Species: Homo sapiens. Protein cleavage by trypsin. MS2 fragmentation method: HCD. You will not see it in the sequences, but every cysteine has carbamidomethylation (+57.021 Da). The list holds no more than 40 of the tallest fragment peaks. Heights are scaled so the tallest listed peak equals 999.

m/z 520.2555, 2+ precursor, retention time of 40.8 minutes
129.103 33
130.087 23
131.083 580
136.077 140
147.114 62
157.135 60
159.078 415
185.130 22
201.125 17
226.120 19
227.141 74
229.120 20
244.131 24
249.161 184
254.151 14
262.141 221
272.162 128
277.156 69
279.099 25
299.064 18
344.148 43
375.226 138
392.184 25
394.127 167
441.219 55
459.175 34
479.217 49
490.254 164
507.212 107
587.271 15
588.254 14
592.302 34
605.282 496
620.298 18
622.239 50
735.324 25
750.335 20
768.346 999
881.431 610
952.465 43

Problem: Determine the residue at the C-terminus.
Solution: Lysine [K].

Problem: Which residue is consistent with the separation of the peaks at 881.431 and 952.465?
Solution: The spacing of 71.034 matches alanine (A), whose residue mass is 71.037.

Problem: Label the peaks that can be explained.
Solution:
- y1 +K, 147.114
- y2 +D, 262.141
- y3 +I, 375.226
- y4 +D, 490.254
- y5 +D, 605.282
- y6 +Y, 768.346
- y7 +L, 881.431
- y7^2, 441.219
- y8 +A, 952.465
- b2 +SA, 159.078
- b3 +L, 272.162
- y1-H2O, 129.103
- y1-NH3, 130.087
- y2-H2O, 244.131
- y5-H2O, 587.271
- y5-NH3, 588.254
- y6-H2O, 750.335
- b3-H2O, 254.151
- a2, 131.083
- internal AL-CO, 157.135
- internal AL, 185.130
- internal DI-CO, 201.125
- internal DI, 229.120
- internal LY-CO, 249.161
- internal LY, 277.156
- internal YD, 279.099
- internal DDI, 344.148
- internal LYD, 392.184
- internal YDD, 394.127
- internal DDID, 459.175
- internal LYDD, 507.212
- imm Y, 136.077

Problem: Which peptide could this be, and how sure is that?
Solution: SALYDDIDK
Confidence in the match: 99%

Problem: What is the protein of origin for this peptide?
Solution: Tigger transposable element-derived protein 6 (TIGD6, Q17RP2), residues 72 to 80.

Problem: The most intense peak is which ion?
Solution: Identity of m/z 768.346: y6 - the last 6 residues (YDDIDK), charge 1+.